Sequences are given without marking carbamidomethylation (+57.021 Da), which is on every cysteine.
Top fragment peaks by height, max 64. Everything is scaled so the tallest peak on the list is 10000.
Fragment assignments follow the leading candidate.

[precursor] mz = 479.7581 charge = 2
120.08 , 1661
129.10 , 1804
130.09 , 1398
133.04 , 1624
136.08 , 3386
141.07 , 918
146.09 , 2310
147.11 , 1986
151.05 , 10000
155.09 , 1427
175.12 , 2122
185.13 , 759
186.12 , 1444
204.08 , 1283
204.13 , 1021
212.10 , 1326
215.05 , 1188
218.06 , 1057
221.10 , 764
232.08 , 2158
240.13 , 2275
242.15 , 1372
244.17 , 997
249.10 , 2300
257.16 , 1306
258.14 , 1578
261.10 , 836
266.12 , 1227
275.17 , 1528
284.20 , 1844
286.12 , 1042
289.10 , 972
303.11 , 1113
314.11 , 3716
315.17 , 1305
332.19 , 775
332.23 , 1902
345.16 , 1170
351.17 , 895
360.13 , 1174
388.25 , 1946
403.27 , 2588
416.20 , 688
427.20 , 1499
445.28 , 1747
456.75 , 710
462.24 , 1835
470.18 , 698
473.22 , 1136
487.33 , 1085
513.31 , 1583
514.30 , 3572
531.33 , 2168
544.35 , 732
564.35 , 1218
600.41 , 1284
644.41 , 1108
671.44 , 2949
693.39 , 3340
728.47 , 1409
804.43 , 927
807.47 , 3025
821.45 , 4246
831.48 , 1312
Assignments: y1+ = 175.12, y4+ = 564.35, y5+ = 693.39, y6+ = 821.45, b2+ = 266.12, y6-NH3+ = 804.43, b2-NH3+ = 249.10, Imm-Y = 136.08
Call: HQEYLLR (prob. 98%)
Modifications: none | Theoretical neutral mass: 957.5032 Da | Cleavages seen: 4 of 6 | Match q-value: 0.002 | Observed mass: 957.502 Da | Peptide ends: one end was not made by the enzyme

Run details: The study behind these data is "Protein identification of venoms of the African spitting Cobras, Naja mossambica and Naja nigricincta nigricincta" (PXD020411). The study's record names Naja mossambica and Naja nigricincta nigricincta. Proteomic identification of the crude venoms of two southern African spitting cobras, Naja mossambica and Naja nigricincta nigricincta. Venoms were analysed after silver-stained or unstained SDS-PAGE with in-gel digestion, after acetonitrile precipitation with in-solution digestion, or without digestion; unstained gel samples were re-run with precursor exclusion lists to increase identifications. Conditions of this sample: material: venom; extract: unstained SDS-PAGE, in-gel trypsin digestion; method: DDA re-run with precursor exclusion list. The proteins had been digested by trypsin.